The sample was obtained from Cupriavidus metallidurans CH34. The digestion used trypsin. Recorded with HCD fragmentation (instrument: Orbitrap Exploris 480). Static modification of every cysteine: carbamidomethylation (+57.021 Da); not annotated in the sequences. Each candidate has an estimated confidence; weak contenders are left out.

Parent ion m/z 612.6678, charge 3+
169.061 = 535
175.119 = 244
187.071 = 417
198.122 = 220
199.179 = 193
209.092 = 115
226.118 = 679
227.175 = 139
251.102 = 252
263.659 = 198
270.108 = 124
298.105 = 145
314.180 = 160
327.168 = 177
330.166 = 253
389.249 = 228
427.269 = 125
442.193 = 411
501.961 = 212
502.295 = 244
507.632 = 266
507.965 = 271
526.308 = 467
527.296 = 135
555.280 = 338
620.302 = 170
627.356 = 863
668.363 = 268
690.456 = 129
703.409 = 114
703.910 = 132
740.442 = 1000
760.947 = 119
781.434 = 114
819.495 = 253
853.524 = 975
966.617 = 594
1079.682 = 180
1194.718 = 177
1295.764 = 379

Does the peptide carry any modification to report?
Nope.

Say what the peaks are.
175.12 -> y1 +R; 389.25 -> y3 +LT; 526.31 -> y4 +H; 263.66 -> y4++; 627.36 -> y5 +T; 314.18 -> y5++; 740.44 -> y6 +L; 853.52 -> y7 +I; 427.27 -> y7++; 966.62 -> y8 +I; 1079.68 -> y9 +I; 1194.72 -> y10 +D; 1295.76 -> y11 +T; 760.95 -> y13++ +PQ; 507.63 -> y13+++; 187.07 -> b2 +EG; 703.41 -> y12-H2O++; 703.91 -> y12-NH3++; 169.06 -> b2-H2O; 298.11 -> b3-H2O; 198.12 -> PQ-CO internal; 199.18 -> II-CO internal; 226.12 -> PQ internal; 227.18 -> II internal; 327.17 -> PQT internal; 330.17 -> TDI internal; 442.19 -> PQTD internal; 555.28 -> PQTDI internal; 668.36 -> PQTDII internal; 507.97 -> y13+++ 13C

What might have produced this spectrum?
{"EGEPQTDIIILTHLTR": "confident, 99%"}